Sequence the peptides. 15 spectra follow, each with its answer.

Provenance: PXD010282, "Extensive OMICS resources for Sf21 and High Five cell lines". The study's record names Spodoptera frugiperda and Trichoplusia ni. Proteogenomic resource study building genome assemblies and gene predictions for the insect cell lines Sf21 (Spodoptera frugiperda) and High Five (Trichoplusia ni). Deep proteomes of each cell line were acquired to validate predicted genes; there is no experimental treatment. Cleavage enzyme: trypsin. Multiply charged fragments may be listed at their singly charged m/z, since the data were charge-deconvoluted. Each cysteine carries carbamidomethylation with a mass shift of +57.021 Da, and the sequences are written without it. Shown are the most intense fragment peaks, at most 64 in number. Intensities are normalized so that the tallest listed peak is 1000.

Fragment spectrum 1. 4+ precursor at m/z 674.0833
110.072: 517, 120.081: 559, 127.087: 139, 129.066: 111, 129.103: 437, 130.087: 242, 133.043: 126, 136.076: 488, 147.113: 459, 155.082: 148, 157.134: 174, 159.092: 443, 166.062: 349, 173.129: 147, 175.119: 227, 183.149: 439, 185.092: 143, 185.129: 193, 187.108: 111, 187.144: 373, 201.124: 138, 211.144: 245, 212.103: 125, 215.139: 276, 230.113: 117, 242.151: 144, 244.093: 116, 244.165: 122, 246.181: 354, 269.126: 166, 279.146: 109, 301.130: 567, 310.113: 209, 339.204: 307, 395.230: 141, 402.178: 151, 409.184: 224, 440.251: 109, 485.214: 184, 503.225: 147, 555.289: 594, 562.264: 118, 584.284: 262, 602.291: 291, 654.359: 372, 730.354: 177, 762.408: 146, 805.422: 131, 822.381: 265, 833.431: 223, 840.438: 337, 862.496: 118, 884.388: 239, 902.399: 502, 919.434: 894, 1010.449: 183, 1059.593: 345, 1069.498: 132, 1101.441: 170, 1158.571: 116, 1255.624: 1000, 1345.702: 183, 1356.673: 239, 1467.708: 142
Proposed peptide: YHTTVQDGPPLQTPGNFWVGHDVK [very strong, 99%]
Elemental formula: C123H177N33O36
Neutral mass: 2692.304 Da
Matched peaks:
110.072  imm(H)
120.081  imm(F)
127.087  internal GP-CO
129.103  y1-H2O
130.087  y1-NH3
136.076  imm(Y)
147.113  y1
155.082  internal GP
159.092  imm(W)
173.129  internal TV-CO
183.149  internal PL-CO
201.124  internal TV
211.144  internal PL
212.103  internal QT-H2O
230.113  internal QT
242.151  internal LQ
244.093  internal QD
246.181  y2
269.126  internal PGN
301.130  b2
310.113  internal GHD
339.204  internal PLQ
402.178  b3
409.184  internal VGHD
440.251  internal PLQT
485.214  b4-H2O
503.225  b4
555.289  y5
584.284  b5-H2O
602.291  b5
654.359  y6
730.354  b6
840.438  y7
884.388  b8-H2O
902.399  b8
1158.571  y10
1255.624  y11
1356.673  y12
1467.708  y13-NH3

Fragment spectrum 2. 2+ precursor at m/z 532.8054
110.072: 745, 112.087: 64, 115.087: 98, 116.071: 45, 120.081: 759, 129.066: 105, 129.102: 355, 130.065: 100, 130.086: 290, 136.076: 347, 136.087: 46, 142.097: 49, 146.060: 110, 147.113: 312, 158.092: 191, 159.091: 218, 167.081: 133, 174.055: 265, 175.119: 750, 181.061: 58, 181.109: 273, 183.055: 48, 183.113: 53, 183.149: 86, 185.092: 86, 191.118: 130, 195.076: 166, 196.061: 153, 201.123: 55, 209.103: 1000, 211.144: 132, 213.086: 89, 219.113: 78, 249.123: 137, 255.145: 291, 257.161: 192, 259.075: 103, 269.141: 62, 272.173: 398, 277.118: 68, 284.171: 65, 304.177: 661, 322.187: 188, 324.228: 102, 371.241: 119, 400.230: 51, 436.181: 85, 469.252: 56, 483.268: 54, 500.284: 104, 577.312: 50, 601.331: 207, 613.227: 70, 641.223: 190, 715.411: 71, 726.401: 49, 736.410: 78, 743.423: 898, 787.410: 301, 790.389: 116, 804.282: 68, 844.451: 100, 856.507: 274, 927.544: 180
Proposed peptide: HAIPIIMGGR [strong, 90%]
Elemental formula: C47H81N15O11S
Neutral mass: 1063.596 Da
Matched peaks:
110.072  imm(H)
112.087  imm(R-NH3)
158.092  y1-NH3
175.119  y1
181.109  a2
183.149  internal IP-CO
209.103  b2
211.144  internal IP
304.177  b3-H2O
322.187  b3
324.228  internal IPI
726.401  y7-NH3
743.423  y7
856.507  y8
927.544  y9

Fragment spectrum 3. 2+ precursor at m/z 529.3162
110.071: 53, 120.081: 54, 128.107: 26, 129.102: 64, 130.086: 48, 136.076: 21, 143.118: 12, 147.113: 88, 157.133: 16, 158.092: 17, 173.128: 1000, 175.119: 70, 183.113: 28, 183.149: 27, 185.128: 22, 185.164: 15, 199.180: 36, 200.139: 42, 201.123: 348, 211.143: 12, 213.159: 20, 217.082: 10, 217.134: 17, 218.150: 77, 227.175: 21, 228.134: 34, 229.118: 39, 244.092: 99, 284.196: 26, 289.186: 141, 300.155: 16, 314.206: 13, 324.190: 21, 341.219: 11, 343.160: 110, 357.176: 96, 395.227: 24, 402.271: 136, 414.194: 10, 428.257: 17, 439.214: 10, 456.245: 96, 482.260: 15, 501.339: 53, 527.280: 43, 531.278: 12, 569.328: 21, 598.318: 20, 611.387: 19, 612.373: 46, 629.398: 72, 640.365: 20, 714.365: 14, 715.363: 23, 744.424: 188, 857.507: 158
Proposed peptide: SLLDQVLAAK [very strong, 99%]
Elemental formula: C47H84N12O15
Neutral mass: 1056.618 Da
Matched peaks:
129.102  y1-H2O
130.086  y1-NH3
147.113  y1
157.133  internal LA-CO
173.128  a2
183.113  b2-H2O
185.128  internal LA
185.164  internal VL-CO
199.180  internal LL-CO
200.139  y2-H2O
201.123  b2
213.159  internal VL
218.150  y2
227.175  internal LL
228.134  internal QV
229.118  internal LD
244.092  internal DQ
284.196  internal VLA
289.186  y3
314.206  b3
341.219  internal QVL
343.160  internal DQV
357.176  internal LDQ
402.271  y4
456.245  internal LDQV
501.339  y5
612.373  y6-NH3
629.398  y6
744.424  y7
857.507  y8

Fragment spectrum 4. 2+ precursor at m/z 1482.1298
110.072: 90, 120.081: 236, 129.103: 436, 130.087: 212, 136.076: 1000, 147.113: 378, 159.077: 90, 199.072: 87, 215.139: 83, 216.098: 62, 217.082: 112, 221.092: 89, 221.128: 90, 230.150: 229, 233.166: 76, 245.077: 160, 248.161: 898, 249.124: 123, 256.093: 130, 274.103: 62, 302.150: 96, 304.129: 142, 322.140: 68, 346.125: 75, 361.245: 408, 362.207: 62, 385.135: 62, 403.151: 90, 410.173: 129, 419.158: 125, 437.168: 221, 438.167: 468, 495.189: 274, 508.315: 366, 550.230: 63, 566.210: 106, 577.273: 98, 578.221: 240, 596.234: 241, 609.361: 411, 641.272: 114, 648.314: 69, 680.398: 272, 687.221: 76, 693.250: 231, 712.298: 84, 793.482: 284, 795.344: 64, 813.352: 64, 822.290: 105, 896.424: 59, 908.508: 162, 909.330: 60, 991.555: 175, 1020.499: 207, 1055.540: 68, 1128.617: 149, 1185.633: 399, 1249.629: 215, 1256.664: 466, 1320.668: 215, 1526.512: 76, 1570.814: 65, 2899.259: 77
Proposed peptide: (pyro)-QYYGTDESGDDDNTVAGHM(ox)DLATFITK [very strong, 99%]
Elemental formula: C126H183N31O50S
Neutral mass: 2962.245 Da
Matched peaks:
110.072  imm(H)
120.081  imm(F)
129.103  y1-H2O
130.087  y1-NH3
136.076  imm(Y)
147.113  y1
159.077  internal GT
199.072  internal TD-H2O
215.139  internal IT
216.098  internal NT
217.082  internal TD
221.092  internal YG
221.128  internal TF-CO
230.150  y2-H2O
245.077  internal DE
248.161  y2
249.124  internal TF
256.093  internal GTD-H2O
274.103  internal GTD
304.129  internal YGT-H2O
322.140  internal YGT
346.125  internal TDE
361.245  y3
362.207  internal TFI
410.173  a3
437.168  internal YGTD
438.167  b3
495.189  b4
508.315  y4
578.221  b5-H2O
596.234  b5
609.361  y5
680.398  y6
693.250  b6-H2O
793.482  y7
822.290  b7-H2O
908.508  y8
909.330  b8-H2O
1055.540  y9
1185.633  y11-CH4SO
1249.629  y11
1256.664  y12-CH4SO
1320.668  y12
1526.512  b14-H2O
1570.814  y15-CH4SO

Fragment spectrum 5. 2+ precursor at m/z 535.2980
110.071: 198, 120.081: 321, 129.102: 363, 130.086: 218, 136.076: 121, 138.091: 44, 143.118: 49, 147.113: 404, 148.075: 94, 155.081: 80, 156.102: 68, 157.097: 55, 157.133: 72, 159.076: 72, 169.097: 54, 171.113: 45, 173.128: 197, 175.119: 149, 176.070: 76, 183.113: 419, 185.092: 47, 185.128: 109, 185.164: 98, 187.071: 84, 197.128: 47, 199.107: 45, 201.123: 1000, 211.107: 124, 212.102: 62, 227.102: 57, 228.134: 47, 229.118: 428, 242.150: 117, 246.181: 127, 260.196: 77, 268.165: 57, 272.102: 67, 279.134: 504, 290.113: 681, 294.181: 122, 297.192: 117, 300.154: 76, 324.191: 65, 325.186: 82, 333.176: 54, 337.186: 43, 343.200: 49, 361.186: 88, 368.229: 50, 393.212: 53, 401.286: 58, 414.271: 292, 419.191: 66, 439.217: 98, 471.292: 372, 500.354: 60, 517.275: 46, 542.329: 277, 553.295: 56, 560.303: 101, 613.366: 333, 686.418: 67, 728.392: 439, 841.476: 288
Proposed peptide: EVLDAAGPGLK [very strong, 99%]
Elemental formula: C47H80N12O16
Neutral mass: 1068.581 Da
Matched peaks:
129.102  y1-H2O
130.086  y1-NH3
143.118  internal GL-CO
147.113  y1
155.081  internal GP
159.076  internal DA-CO
171.113  internal GL
187.071  internal DA
201.123  a2
211.107  b2-H2O
212.102  internal GPG
229.118  b2
260.196  y2
268.165  internal PGL
300.154  internal LDA
324.191  b3-H2O
325.186  internal GPGL
414.271  y4
439.217  b4-H2O
471.292  y5
542.329  y6
613.366  y7
728.392  y8
841.476  y9

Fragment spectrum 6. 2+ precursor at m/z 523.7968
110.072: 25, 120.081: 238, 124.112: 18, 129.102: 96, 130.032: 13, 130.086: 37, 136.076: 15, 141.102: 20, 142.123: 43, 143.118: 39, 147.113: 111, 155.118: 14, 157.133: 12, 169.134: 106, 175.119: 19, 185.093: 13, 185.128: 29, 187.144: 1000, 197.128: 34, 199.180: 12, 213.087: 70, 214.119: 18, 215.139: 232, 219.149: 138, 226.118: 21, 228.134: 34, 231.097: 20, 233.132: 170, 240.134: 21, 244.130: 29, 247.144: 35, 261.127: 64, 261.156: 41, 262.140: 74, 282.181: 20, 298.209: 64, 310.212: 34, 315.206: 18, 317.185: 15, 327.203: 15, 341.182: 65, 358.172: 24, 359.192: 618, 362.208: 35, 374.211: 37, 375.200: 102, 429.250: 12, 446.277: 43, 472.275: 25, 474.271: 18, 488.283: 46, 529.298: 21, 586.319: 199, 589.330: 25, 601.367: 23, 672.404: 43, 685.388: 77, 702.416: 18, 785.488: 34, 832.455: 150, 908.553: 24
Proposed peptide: TIFVGGLPDK [very strong, 99%]
Elemental formula: C49H79N11O14
Neutral mass: 1045.579 Da
Matched peaks:
120.081  imm(F)
129.102  y1-H2O
130.086  y1-NH3
147.113  y1
185.093  internal PD-CO
187.144  a2
197.128  b2-H2O
213.087  internal PD
214.119  internal VGG
215.139  b2
219.149  internal FV-CO
228.134  internal GGL
244.130  y2-H2O
247.144  internal FV
262.140  y2
327.203  internal VGGL
341.182  y3-H2O
359.192  y3
362.208  b3
472.275  y4
529.298  y5
586.319  y6
685.388  y7
832.455  y8

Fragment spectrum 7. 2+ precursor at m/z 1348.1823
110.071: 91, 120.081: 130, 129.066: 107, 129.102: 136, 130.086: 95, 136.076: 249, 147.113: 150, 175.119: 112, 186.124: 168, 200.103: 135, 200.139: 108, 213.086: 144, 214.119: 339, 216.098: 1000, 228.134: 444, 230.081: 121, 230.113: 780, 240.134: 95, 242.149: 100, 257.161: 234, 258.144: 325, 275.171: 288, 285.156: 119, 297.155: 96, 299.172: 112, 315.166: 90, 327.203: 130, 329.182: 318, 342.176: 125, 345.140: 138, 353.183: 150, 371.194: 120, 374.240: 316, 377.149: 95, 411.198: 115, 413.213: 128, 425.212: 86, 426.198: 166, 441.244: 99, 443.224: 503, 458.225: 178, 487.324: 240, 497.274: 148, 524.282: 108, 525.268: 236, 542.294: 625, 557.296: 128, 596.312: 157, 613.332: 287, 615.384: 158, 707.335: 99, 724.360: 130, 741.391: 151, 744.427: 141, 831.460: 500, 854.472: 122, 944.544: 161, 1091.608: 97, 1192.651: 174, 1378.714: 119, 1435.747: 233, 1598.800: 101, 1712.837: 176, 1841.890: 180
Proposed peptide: TNINVAQIENYGGETFLSEQLVQK [very strong, 99%]
Elemental formula: C118H187N31O41
Neutral mass: 2694.350 Da
Matched peaks:
120.081  imm(F)
129.102  y1-H2O
130.086  y1-NH3
136.076  imm(Y)
147.113  y1
186.124  internal NV-CO
200.103  internal AQ
200.139  internal NI-CO
214.119  internal NV
216.098  b2
228.134  internal NI
242.149  internal QI
257.161  y2-H2O
258.144  y2-NH3
275.171  y2
285.156  internal NVA
299.172  internal VAQ
327.203  internal INV
329.182  b3
342.176  internal NIN
345.140  internal SEQ
353.183  internal QIE-H2O
371.194  internal QIE
374.240  y3
413.213  internal NVAQ
425.212  b4-H2O
426.198  b4-NH3
441.244  internal NINV
443.224  b4
458.225  internal LSEQ
487.324  y4
524.282  b5-H2O
525.268  b5-NH3
542.294  b5
596.312  b6-NH3
613.332  b6
615.384  y5
724.360  b7-NH3
741.391  b7
744.427  y6
831.460  y7
854.472  b8
944.544  y8
1091.608  y9
1192.651  y10
1378.714  y12
1435.747  y13
1598.800  y14
1712.837  y15
1841.890  y16

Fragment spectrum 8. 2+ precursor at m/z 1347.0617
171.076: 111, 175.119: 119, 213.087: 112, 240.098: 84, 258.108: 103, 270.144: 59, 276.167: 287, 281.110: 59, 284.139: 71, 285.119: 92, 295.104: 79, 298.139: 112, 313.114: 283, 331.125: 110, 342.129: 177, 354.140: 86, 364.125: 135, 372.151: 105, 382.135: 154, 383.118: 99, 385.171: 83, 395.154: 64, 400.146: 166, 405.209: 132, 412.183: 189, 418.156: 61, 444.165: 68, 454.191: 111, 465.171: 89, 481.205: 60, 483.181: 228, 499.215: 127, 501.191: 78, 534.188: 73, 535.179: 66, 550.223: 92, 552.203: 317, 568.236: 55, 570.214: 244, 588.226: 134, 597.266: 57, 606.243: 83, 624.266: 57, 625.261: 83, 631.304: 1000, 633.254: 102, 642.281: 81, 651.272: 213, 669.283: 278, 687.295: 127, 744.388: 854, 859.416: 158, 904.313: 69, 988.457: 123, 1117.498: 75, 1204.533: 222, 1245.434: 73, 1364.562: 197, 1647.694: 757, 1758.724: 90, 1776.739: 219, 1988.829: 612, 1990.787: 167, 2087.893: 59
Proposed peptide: EGGSSTSVPDEPWCSEEDLPEETR [very strong, 99%]
Elemental formula: C110H165N29O48S
Neutral mass: 2692.109 Da
Matched peaks:
175.119  y1
213.087  internal PD
276.167  y2
284.139  internal PW
313.114  b4-H2O
331.125  b4
342.129  internal PDE
400.146  b5-H2O
405.209  y3
418.156  b5
501.191  b6-H2O
588.226  b7-H2O
625.261  internal PDEPW
631.304  y5
687.295  b8-H2O
744.388  y6
859.416  y7
988.457  y8
1117.498  y9
1204.533  y10
1364.562  y11
1647.694  y13
1758.724  y14-H2O
1776.739  y14
1988.829  y16
2087.893  y17

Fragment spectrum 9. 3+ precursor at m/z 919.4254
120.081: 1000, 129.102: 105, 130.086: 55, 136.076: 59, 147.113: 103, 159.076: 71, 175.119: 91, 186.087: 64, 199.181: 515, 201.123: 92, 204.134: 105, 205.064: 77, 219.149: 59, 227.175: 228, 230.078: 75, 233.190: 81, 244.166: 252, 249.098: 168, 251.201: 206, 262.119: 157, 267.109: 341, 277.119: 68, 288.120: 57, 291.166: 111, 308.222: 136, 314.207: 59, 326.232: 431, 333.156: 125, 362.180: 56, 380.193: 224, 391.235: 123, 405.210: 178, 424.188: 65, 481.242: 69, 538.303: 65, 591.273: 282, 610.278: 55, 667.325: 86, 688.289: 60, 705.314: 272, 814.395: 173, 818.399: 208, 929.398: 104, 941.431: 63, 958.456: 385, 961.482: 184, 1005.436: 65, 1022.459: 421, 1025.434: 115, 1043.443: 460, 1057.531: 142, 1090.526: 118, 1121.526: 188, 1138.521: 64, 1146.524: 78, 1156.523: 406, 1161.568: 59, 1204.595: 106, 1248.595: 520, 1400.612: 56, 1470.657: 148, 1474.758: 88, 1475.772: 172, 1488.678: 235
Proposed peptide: EHITEGFDNIFNAFVGM(ox)LNGENSGK [very strong, 99%]
Elemental formula: C120H178N32O41S
Neutral mass: 2755.254 Da
Matched peaks:
120.081  imm(F)
129.102  y1-H2O
130.086  y1-NH3
147.113  y1
186.087  internal NA
204.134  y2
205.064  internal GM(ox)
230.078  internal DN
249.098  b2-H2O
262.119  internal FN
267.109  b2
288.120  internal TEG
291.166  y3
333.156  internal FNA
362.180  b3-H2O
380.193  b3
405.210  y4
481.242  b4
591.273  y6
610.278  b5
688.289  y7-NH3
705.314  y7
818.399  y8
929.398  b8
958.456  y10-CH4SO
1005.436  y10-NH3
1022.459  y10
1025.434  b9-H2O
1043.443  b9
1057.531  y11-CH4SO
1121.526  y11
1138.521  y21++
1156.523  b10
1204.595  y12-CH4SO
1400.612  b12-NH3
1470.657  b13-H2O
1488.678  b13

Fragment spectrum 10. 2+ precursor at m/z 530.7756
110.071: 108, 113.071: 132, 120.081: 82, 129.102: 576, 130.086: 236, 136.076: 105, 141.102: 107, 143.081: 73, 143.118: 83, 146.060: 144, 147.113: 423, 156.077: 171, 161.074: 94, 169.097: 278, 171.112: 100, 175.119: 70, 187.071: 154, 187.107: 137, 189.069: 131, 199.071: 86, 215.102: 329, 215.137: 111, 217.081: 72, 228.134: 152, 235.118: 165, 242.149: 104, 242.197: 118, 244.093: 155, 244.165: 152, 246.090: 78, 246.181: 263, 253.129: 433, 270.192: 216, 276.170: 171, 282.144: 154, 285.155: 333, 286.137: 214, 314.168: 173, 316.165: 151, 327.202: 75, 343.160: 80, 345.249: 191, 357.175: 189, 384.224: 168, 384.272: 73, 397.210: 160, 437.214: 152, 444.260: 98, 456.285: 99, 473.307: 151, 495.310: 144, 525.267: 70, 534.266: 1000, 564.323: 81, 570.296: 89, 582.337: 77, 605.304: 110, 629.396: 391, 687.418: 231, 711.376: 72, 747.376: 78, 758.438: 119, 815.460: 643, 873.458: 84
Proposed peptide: GGMGEGVQVVK [very strong, 99%]
Elemental formula: C44H77N13O15S
Neutral mass: 1059.537 Da
Matched peaks:
129.102  y1-H2O
130.086  y1-NH3
147.113  y1
244.093  internal GEG
246.090  b3
246.181  y2
285.155  internal GVQ
286.137  internal EGV
327.202  internal VQV
343.160  internal GEGV
345.249  y3
384.224  internal GVQV
456.285  y4-NH3
473.307  y4
629.396  y6
758.438  y7
815.460  y8

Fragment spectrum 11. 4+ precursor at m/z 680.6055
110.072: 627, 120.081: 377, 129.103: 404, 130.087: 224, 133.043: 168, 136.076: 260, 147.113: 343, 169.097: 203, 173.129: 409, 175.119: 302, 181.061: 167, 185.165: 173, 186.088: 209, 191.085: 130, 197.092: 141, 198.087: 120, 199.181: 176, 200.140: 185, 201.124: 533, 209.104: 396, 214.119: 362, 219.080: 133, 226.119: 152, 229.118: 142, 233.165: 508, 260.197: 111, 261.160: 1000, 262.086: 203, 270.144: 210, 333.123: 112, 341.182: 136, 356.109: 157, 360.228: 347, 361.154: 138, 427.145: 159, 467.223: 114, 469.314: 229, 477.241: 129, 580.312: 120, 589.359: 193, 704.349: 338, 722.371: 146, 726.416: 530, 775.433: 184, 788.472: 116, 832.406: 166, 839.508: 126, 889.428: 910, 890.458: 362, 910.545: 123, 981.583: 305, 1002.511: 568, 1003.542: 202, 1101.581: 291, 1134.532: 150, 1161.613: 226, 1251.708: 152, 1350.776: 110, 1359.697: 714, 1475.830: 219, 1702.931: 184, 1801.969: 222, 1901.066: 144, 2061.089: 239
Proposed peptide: VNM(ox)ANLCVVGSHAVNGVAAIHSEILK [very strong, 99%]
Elemental formula: C116H195N35O36S2
Neutral mass: 2718.393 Da
Matched peaks:
110.072  imm(H)
129.103  y1-H2O
130.087  y1-NH3
133.043  imm(C(cam))
147.113  y1
197.092  b2-NH3
214.119  b2
260.197  y2
333.123  internal NM(ox)A
361.154  b3
467.223  internal IHSE
589.359  y5
726.416  y6
839.508  y7
910.545  y8
981.583  y9
1251.708  y12
1350.776  y13
1702.931  y17
1901.066  y19
2061.089  y20

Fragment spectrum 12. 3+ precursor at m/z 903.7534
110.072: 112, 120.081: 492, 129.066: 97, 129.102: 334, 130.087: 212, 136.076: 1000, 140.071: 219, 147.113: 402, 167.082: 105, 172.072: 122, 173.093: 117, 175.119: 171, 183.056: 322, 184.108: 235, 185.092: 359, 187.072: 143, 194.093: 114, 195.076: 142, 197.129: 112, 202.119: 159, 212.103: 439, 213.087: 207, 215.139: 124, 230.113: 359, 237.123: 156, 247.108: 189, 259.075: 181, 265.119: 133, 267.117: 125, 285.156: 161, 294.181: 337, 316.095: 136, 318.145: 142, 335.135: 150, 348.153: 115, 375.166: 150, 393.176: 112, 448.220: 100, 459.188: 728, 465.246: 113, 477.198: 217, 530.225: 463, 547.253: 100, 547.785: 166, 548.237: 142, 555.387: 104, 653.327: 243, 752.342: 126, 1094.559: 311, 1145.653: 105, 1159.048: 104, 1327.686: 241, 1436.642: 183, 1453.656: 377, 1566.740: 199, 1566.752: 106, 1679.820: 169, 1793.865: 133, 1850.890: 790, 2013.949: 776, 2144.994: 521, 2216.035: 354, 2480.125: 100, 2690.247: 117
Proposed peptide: QTYTAMYGNLLEDDLRGDTSGNFK [very strong, 99%]
Elemental formula: C116H177N31O42S
Neutral mass: 2708.238 Da
Matched peaks:
120.081  imm(F)
129.102  y1-H2O
130.087  y1-NH3
136.076  imm(Y)
147.113  y1
172.072  internal GN
173.093  internal TA
202.119  a2
212.103  b2-H2O
213.087  b2-NH3
230.113  b2
237.123  internal TY-CO
247.108  internal TY-H2O
265.119  internal TY
285.156  internal GNL
294.181  y2
335.135  internal YGN
375.166  b3-H2O
393.176  b3
448.220  y4-NH3
465.246  y4
477.198  b4-NH3
547.253  b5-H2O
547.785  y10++
548.237  b5-NH3
653.327  y6
1094.559  y10
1159.048  y21++
1436.642  y13-NH3
1453.656  y13
1566.740  y14
1679.820  y15
1793.865  y16
1850.890  y17
2013.949  y18
2144.994  y19
2216.035  y20
2480.125  y22

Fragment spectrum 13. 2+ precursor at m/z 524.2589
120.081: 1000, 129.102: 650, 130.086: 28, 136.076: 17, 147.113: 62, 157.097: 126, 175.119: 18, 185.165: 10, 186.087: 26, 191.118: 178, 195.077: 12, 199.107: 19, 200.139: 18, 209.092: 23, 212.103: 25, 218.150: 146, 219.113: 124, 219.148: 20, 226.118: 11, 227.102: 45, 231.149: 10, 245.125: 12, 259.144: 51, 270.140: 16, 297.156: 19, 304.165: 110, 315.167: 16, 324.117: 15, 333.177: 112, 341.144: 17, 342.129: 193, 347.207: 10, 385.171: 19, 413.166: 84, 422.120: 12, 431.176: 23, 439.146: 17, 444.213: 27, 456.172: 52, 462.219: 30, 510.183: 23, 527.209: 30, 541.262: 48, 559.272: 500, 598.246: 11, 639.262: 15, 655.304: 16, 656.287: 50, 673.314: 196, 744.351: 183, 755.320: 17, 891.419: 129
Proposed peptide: GVFANPEDAK [very strong, 99%]
Elemental formula: C46H70N12O16
Neutral mass: 1046.503 Da
Matched peaks:
120.081  imm(F)
129.102  a2
130.086  y1-NH3
147.113  y1
157.097  b2
186.087  internal AN
191.118  internal FA-CO
199.107  internal PE-CO
200.139  y2-H2O
209.092  internal PE-H2O
212.103  internal NP
218.150  y2
219.113  internal FA
227.102  internal PE
304.165  b3
315.167  y3-H2O
324.117  internal PED-H2O
333.177  y3
341.144  internal NPE
342.129  internal PED
413.166  internal PEDA
456.172  internal NPED
462.219  y4
541.262  y5-H2O
559.272  y5
655.304  y6-H2O
656.287  y6-NH3
673.314  y6
744.351  y7
891.419  y8

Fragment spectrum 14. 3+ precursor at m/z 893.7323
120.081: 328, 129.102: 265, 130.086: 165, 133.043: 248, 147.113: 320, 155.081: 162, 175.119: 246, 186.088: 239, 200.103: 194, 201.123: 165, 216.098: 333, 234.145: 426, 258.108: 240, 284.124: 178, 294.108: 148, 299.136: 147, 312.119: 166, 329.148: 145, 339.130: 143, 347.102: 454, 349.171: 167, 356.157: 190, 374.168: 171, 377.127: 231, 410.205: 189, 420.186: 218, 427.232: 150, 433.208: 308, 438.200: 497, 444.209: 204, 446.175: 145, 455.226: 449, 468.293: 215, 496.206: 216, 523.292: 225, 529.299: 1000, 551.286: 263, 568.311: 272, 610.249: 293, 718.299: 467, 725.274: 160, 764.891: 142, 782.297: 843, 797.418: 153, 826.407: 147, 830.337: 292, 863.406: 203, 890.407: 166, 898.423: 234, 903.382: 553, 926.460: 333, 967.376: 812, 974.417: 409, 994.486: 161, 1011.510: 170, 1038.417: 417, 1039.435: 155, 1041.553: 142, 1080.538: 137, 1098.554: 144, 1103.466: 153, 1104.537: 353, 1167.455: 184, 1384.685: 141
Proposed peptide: GPSNVINTDISTNAQEAGQGDNM(ox)DSK [very strong, 99%]
Elemental formula: C105H171N33O47S
Neutral mass: 2678.175 Da
Matched peaks:
129.102  y1-H2O
130.086  y1-NH3
147.113  y1
155.081  b2
186.088  internal NA
200.103  internal AQ
201.123  internal IS
216.098  internal NT
234.145  y2
258.108  internal QE
299.136  internal PSN
329.148  internal AQE
339.130  b4-NH3
349.171  y3
356.157  b4
374.168  internal STNA
427.232  a5
438.200  b5-NH3
444.209  internal INTD
455.226  b5
496.206  y4
551.286  b6-NH3
568.311  b6
610.249  y5
718.299  y7-CH4SO
725.274  y6
782.297  y7
898.423  b9
903.382  y9-CH4SO
967.376  y9
974.417  y10-CH4SO
994.486  b10-NH3
1011.510  b10
1038.417  y10
1080.538  b11-H2O
1098.554  b11
1103.466  y11-CH4SO
1167.455  y11
1384.685  b14

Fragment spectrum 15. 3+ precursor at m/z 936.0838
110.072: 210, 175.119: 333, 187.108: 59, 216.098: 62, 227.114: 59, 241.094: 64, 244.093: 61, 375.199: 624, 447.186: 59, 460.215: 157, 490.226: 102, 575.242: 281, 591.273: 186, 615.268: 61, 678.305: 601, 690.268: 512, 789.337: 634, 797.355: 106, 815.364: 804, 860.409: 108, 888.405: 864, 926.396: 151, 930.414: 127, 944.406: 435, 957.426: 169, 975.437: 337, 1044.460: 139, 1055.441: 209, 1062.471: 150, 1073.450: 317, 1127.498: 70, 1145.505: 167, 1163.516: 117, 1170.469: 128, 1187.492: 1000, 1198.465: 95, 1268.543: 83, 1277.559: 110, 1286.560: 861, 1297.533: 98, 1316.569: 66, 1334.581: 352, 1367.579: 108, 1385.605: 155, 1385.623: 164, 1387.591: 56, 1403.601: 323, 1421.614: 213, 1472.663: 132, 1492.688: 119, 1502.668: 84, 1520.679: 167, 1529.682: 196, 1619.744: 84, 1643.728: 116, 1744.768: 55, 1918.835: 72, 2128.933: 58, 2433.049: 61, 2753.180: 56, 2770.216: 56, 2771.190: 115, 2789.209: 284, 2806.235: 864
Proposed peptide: SRTDDDVVSSTNGSVVNEEHSTDAER [very strong, 99%]
Elemental formula: C109H176N36O51
Neutral mass: 2805.230 Da
Matched peaks:
110.072  imm(H)
175.119  y1
187.108  internal VS
216.098  internal TN
227.114  b2-NH3
244.093  internal NE
375.199  y3
460.215  b4
490.226  y4
575.242  b5
591.273  y5
678.305  y6
690.268  b6
789.337  b7
797.355  y7-H2O
815.364  y7
860.409  a8
888.405  b8
926.396  y8-H2O
930.414  precursor-NH3+++
944.406  y8
957.426  b9-H2O
975.437  b9
1044.460  b10-H2O
1055.441  y9-H2O
1062.471  b10
1073.450  y9
1145.505  b11-H2O
1163.516  b11
1170.469  y10-NH3
1187.492  y10
1268.543  y11-H2O
1277.559  b12
1286.560  y11
1316.569  b25++
1334.581  b13
1385.623  y12
1403.601  b14-H2O
1421.614  b14
1472.663  y13
1492.688  a15
1502.668  b15-H2O
1520.679  b15
1529.682  y14
1619.744  b16
1643.728  y15
1744.768  y16
1918.835  y18
2128.933  b20
2806.235  precursor